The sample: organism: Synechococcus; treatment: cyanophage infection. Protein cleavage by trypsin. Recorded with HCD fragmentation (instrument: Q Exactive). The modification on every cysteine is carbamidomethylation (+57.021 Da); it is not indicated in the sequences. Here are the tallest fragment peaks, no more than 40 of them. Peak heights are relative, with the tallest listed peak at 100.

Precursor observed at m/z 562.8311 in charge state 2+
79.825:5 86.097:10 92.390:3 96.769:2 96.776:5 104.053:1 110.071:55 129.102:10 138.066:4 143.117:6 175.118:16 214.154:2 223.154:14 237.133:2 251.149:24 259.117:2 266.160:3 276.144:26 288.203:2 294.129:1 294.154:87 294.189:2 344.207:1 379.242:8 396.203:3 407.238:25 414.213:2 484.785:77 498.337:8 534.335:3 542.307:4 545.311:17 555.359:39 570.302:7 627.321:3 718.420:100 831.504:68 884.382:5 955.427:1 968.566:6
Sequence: GVHLYGPLLR
Conf.: near certain
Mods: none; Monoisotopic mass: 1123.6502 Da; Intensity explained: 90%; Bond coverage: 7 of 9
Peak labels:
79.825 5 unknown
86.097 10 imm(L/I)
92.390 3 unknown
96.769 2 unknown
96.776 5 unknown
104.053 1 unknown
110.071 55 imm(H)
129.102 10 a2
138.066 4 unknown
143.117 6 unknown
175.118 16 y1
214.154 2 unknown
223.154 14 int(HL-CO)
237.133 2 int(VH)
251.149 24 int(HL)
259.117 2 unknown
266.160 3 a3
276.144 26 b3-H2O
288.203 2 y2
294.129 1 unknown
294.154 87 b3
294.189 2 unknown
344.207 1 unknown
379.242 8 a4
396.203 3 unknown
407.238 25 b4
414.213 2 int(HLY)
484.785 77 y8++
498.337 8 y4
534.335 3 unknown
542.307 4 a5
545.311 17 unknown
555.359 39 y5
570.302 7 b5
627.321 3 b6
718.420 100 y6
831.504 68 y7
884.382 5 unknown
955.427 1 unknown
968.566 6 y8